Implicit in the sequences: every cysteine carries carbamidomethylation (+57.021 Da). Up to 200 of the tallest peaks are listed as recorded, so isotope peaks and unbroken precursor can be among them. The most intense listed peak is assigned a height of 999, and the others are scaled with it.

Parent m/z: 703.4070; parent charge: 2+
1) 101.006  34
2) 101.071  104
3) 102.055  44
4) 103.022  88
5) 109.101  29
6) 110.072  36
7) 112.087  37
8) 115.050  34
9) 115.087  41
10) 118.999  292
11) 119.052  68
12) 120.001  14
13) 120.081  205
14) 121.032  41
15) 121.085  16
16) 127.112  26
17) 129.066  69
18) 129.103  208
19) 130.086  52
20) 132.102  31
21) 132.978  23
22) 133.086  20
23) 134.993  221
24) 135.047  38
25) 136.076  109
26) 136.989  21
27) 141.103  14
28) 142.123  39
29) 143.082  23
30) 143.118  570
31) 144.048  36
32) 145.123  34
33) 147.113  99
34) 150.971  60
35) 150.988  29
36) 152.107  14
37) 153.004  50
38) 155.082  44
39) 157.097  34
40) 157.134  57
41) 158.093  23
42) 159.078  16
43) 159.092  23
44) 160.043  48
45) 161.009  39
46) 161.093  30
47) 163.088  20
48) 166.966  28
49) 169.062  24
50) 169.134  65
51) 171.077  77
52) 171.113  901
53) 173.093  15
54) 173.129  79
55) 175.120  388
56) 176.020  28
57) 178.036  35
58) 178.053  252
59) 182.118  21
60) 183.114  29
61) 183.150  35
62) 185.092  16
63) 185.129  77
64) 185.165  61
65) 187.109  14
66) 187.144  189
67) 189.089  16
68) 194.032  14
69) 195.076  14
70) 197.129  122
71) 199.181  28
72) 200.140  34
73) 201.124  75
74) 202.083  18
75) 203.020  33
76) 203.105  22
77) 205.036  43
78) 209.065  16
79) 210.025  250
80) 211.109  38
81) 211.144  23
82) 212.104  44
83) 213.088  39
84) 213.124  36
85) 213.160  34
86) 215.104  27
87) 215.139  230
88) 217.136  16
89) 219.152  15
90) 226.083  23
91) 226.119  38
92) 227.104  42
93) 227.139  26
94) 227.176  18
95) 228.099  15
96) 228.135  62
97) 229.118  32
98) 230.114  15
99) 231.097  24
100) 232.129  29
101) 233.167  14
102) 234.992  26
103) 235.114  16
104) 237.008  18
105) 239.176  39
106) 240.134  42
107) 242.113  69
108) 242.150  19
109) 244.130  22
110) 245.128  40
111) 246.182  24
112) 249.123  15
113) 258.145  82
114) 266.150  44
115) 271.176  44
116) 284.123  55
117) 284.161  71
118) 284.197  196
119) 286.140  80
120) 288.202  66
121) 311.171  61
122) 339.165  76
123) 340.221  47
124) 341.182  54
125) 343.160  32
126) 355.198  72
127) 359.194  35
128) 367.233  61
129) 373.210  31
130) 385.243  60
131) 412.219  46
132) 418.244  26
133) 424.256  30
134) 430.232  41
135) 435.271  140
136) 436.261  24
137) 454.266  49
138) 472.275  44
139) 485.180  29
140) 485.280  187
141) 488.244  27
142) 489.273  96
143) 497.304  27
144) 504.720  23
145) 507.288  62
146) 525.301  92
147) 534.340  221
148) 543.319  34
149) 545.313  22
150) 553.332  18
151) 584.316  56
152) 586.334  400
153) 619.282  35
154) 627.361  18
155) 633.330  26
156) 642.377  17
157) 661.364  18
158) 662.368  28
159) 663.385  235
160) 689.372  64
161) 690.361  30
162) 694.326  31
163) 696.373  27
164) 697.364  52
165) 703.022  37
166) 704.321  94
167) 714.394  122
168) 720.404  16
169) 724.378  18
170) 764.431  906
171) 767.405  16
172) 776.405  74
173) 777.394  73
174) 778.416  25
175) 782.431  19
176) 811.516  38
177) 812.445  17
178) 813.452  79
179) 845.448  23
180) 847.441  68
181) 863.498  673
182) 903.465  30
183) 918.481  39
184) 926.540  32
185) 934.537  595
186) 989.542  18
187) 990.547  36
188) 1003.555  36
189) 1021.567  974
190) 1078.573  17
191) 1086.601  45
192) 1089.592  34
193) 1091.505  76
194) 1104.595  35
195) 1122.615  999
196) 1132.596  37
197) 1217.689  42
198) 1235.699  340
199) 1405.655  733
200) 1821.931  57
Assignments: 175.120 -> y(1), 288.202 -> y(2), 435.271 -> y(3), 534.340 -> y(4), 663.385 -> y(5), 764.431 -> y(6), 863.498 -> y(7), 934.537 -> y(8), 1021.567 -> y(9), 1122.615 -> y(10), 1235.699 -> y(11), 171.113 -> b(2), 284.197 -> b(3), 385.243 -> b(4), 472.275 -> b(5), 543.319 -> b(6), 642.377 -> b(7), 158.093 -> y(1)-NH3, 271.176 -> y(2)-NH3, 418.244 -> y(3)-NH3, 1003.555 -> y(9)-H2O, 1104.595 -> y(10)-H2O, 1217.689 -> y(11)-H2O, 367.233 -> b(4)-H2O, 454.266 -> b(5)-H2O, 525.301 -> b(6)-H2O, 143.118 -> a(2), 159.078 -> int SA, 161.093 -> int TS-CO, 171.077 -> int TS-H2O, 173.129 -> int VT-CO, 183.114 -> int VT-H2O, 185.165 -> int VL-CO, 187.144 -> int LT-CO, 189.089 -> int TS, 197.129 -> int LT-H2O, 201.124 -> int VT, 203.105 -> int TE-CO, 211.109 -> int EV-H2O, 213.088 -> int TE-H2O, 213.160 -> int VL, 215.139 -> int LT, 229.118 -> int EV, 231.097 -> int TE, 240.134 -> int SAV-H2O, 258.145 -> int SAV, 359.194 -> int TSAV, 373.210 -> int LTSA, 489.273 -> int EVFL, 102.055 -> immonium E, 112.087 -> immonium R-NH3, 120.081 -> immonium F, 121.085 -> immonium F isotope
Leading candidate: AVLTSAVTEVFLR
Reliability: 99%
Also possible: none
PTMs: none; Chemical formula: C64H108N16O19; Calculated monoisotopic mass: 1404.7977 Da; Explained intensity: 55%; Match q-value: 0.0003; Observed mass: 1404.799 Da

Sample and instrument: Species in the dataset: Chlamydomonas reinhardtii and Saccharomyces cerevisiae. Experimental condition: material: cell lysate; medium: full medium with 2% glucose; extract: GFP-Trap co-immunoprecipitation, on-bead tryptic digest. Protein cleavage by trypsin. Which instrument? Q Exactive HF. Charge deconvolution was applied to those fragments whose charge was readable.